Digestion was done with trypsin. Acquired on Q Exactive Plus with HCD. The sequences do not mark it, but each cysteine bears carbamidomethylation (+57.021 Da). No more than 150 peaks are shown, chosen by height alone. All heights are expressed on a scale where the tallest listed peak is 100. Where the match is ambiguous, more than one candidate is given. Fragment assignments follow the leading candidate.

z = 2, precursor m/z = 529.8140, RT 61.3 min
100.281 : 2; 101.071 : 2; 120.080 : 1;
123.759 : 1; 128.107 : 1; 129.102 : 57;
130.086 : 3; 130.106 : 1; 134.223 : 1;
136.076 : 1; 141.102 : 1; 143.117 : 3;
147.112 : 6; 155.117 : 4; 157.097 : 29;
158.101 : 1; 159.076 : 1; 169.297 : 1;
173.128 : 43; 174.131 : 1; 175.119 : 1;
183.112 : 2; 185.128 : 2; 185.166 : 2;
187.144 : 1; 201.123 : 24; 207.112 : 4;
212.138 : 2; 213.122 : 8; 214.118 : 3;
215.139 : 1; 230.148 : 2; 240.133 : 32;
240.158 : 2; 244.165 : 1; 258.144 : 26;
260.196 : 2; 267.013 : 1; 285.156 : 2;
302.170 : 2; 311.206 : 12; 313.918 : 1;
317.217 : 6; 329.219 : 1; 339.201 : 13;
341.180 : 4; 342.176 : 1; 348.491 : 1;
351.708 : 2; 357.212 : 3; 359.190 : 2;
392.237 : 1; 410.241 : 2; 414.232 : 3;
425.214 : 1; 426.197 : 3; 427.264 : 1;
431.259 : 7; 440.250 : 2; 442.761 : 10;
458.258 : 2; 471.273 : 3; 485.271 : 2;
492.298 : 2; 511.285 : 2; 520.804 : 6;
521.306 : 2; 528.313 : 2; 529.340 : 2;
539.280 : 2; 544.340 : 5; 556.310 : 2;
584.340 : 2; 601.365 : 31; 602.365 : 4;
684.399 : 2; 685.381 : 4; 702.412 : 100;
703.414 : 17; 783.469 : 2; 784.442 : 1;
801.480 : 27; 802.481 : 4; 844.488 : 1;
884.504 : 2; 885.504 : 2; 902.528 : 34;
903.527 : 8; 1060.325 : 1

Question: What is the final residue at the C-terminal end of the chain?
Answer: K (lysine).

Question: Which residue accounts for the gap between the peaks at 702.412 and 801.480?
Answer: The interval measures 99.068 and matches valine (V), residue mass 99.068.

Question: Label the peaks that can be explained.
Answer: 147.112 (y1 +K), 260.196 (y2 +L), 317.217 (y3 +G), 431.259 (y4 +N), 544.340 (y5 +L), 601.365 (y6 +G), 702.412 (y7 +T), 351.708 (y7^2+), 801.480 (y8 +V), 902.528 (y9 +T), 157.097 (b2 +GV), 258.144 (b3 +T), 357.212 (b4 +V), 458.258 (b5 +T), 130.086 (y1-NH3), 414.232 (y4-NH3), 584.340 (y6-NH3), 684.399 (y7-H2O), 685.381 (y7-NH3), 783.469 (y8-H2O), 392.237 (y8-H2O^2+), 885.504 (y9-NH3), 442.761 (y9-H2O^2+), 492.298 (y10-H2O^2+), 240.133 (b3-H2O), 339.201 (b4-H2O), 440.250 (b5-H2O), 129.102 (a2), 230.148 (a3), 329.219 (a4), 520.804 (precursor-H2O^2+), 159.076 (internal TG), 173.128 (internal VT-CO), 183.112 (internal VT-H2O), 201.123 (internal VT), 285.156 (internal GLN), 302.170 (internal TVT), 342.176 (internal GLNG), 359.190 (internal TVTG), 130.106 (a2 isotope), 158.101 (b2 isotope), 174.131 (internal VT-CO isotope), 521.306 (precursor-H2O^2+ isotope), 602.365 (y6 isotope), 703.414 (y7 isotope), 802.481 (y8 isotope), 903.527 (y9 isotope)

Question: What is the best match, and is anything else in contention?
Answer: GVTVTGLNGLK (99%)

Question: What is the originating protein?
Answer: glucose-6-phosphate 1-epimerase (Mp_6g19520, A0AAF6BTU5), residues 226 to 236; it is shared, with other genes numbering 1.

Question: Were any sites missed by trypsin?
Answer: Zero.

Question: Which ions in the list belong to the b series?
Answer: b2, b3, b4 and b5.

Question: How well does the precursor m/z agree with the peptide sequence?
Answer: Calc. m/z 529.8139, error +0.3 ppm.